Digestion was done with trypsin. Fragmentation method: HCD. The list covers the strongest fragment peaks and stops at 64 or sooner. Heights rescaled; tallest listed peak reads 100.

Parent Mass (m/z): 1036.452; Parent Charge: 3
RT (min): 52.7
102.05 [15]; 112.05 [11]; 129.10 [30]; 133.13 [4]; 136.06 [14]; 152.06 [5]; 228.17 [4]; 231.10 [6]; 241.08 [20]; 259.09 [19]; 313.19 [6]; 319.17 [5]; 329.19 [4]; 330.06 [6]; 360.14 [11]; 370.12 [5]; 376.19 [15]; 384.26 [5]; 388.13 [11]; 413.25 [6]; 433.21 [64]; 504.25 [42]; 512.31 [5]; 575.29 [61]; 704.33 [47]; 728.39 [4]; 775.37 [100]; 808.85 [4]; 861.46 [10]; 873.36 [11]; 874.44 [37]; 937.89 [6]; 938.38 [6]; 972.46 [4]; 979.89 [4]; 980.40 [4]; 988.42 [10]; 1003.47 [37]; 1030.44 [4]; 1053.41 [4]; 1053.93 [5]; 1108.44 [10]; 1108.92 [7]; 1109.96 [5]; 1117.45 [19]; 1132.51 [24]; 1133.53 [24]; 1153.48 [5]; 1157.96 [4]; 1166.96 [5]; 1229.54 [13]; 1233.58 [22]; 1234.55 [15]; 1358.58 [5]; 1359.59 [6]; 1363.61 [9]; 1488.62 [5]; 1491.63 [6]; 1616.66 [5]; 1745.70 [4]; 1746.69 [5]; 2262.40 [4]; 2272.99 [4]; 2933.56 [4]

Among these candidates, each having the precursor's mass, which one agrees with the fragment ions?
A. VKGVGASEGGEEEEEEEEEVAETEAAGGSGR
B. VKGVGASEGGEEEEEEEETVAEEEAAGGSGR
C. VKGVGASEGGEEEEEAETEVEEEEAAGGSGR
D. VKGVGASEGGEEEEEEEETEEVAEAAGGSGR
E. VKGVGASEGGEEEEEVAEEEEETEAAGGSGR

The answer is D. The b and y ions that match come to 18 for A, 20 for B, 12 for C, 24 for D and 12 for E.

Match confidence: 98%
Assigned peaks: 775.37: y9, 433.21: y5, 575.29: y7, 704.33: y8, 504.25: y6, 1003.47: y11, 874.44: y10, 1132.51: y12, 1233.58: y13, 241.08: internal EE-H2O, 259.09: internal EE, 1117.45: b21^2+, 102.05: imm. E, 376.19: y4, 1229.54: b13, 360.14: internal EET, 388.13: internal EEE, 873.36: b17^2+, 988.42: b19^2+, 1108.44: b21-H2O^2+, 1108.92: b21-NH3^2+, 937.89: b18^2+, 1491.63: y15, 231.10: internal ET, 1359.59: b14 13C, 1746.69: b17 13C, 512.31: b6, 384.26: b4, 1166.96: b22^2+, 319.17: y3, 370.12: internal EEE-H2O, 1358.58: b14, 1616.66: b16, 728.39: b8, 1745.70: b17, 1030.44: p-H2O^3+, 808.85: b16^2+, 228.17: b2, 979.89: b19-NH3^2+